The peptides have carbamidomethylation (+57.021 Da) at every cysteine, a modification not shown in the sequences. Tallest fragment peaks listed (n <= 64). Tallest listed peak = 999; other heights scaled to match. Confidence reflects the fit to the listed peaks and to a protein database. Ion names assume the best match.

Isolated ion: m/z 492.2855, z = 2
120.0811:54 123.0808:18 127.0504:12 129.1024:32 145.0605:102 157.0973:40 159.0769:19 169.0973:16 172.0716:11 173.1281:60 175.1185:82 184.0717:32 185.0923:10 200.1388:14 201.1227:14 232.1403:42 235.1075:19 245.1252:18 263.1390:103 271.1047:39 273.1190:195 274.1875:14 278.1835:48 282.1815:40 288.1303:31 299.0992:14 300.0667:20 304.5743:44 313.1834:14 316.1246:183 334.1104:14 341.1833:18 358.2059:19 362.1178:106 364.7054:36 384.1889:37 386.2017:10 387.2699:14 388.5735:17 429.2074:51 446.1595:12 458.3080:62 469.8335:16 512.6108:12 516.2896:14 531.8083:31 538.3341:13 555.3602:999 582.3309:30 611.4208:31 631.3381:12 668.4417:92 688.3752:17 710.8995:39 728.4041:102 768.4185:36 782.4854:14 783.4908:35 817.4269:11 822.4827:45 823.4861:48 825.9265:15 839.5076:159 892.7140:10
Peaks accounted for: 175.1185 (y(1)+ +R); 274.1875 (y(2)+ +V); 387.2699 (y(3)+ +L); 458.3080 (y(4)+ +A); 555.3602 (y(5)+ +P); 278.1835 (y(5)++); 668.4417 (y(6)+ +I); 782.4854 (y(7)+ +N); 839.5076 (y(8)+ +G); 145.0605 (b(1)+ +[+43.0058]-T); 316.1246 (b(3)+ +GN); 429.2074 (b(4)+ +I); 538.3341 (y(5)-NH3+); 822.4827 (y(8)-NH3+); 184.0717 (b(2)-H2O+); 299.0992 (b(3)-NH3+); 288.1303 (a(3)+); 169.0973 (internal PA); 172.0716 (internal GN); 282.1815 (internal IPA); 823.4861 (y(8)-NH3+ M+1)
Interpretation: [+43.0058]-TGNIPALVR
Match confidence: confident
Modified residues: carbamylation on the N-terminus
Chemical formula: C42H74N14O13
Mass error: +0.5 ppm
Share of listed intensity explained: 59%
Backbone bonds with an ion: 8 of 8
From protein: Exportin-2 (CSE1L, P55060)
Observed mass: 982.556 Da

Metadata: Species of origin: Homo sapiens. Experimental condition: run type: fraction series; strain: HEK293; material: cells; fraction: 08. Protease for the digest: trypsin. Fragmentation method: HCD.